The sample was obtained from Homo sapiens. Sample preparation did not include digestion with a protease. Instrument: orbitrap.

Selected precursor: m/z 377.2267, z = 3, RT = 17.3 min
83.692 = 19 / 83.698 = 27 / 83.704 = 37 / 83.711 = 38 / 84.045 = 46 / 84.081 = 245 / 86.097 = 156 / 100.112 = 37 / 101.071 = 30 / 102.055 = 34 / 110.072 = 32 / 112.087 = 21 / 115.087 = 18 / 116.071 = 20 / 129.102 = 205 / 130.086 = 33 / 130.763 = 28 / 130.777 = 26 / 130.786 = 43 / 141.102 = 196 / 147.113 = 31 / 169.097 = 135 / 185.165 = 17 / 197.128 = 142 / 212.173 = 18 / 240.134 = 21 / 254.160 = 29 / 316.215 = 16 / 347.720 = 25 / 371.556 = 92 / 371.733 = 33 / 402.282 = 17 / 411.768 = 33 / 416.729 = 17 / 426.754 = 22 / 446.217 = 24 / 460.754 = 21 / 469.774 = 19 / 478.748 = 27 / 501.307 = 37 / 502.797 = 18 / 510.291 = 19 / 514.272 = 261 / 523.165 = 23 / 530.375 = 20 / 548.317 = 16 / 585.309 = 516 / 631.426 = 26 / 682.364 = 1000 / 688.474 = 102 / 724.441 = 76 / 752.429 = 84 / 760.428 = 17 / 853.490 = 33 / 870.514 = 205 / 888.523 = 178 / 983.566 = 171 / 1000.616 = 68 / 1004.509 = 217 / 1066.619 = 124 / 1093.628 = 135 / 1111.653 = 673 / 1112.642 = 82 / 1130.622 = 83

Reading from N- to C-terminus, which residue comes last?
Lysine [K].

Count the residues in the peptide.
Residues: 9.

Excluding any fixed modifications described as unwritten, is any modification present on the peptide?
The answer is no.

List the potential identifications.
QLEQTKRVK
ID confidence: 99%

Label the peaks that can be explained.
147.113  y1
402.282  y3
530.375  y4
631.426  y5
316.215  y5 2+
888.523  y7
501.307  y8 2+
983.566  b8
129.102  y1-H2O
130.086  y1-NH3
371.733  y6-NH3 2+
870.514  y7-H2O
101.071  a1
371.556  precursor-NH3 3+
84.045  imm E-H2O
84.081  imm K-NH3
86.097  imm L/I
102.055  imm E
112.087  imm R-NH3

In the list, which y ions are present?
y1, y3, y4, y5, y7 and y8.

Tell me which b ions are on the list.
b8.